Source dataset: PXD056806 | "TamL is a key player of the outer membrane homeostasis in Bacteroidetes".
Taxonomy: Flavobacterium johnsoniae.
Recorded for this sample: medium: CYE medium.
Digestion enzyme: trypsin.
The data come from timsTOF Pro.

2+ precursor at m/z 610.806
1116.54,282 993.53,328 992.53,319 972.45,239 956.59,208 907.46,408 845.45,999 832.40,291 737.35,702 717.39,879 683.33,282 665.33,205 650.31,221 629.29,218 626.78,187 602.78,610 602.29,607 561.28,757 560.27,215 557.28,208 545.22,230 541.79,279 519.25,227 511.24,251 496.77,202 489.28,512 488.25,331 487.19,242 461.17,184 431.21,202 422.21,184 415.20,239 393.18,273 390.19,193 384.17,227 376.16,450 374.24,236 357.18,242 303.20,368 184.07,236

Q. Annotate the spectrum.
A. 303.20 (y3) | 357.18 (internal-QDL) | 376.16 (b3) | 415.20 (internal-DLW) | 487.19 (b4-NH3) | 488.25 (y8-NH3 2+) | 489.28 (y4) | 496.77 (y8 2+) | 602.29 (precursor-NH3 2+) | 717.39 (y6) | 845.45 (y7) | 992.53 (y8) | 993.53 (y8 M+1)

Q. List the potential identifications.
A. NNFQDLWVGK 99%

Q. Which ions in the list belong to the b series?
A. b3.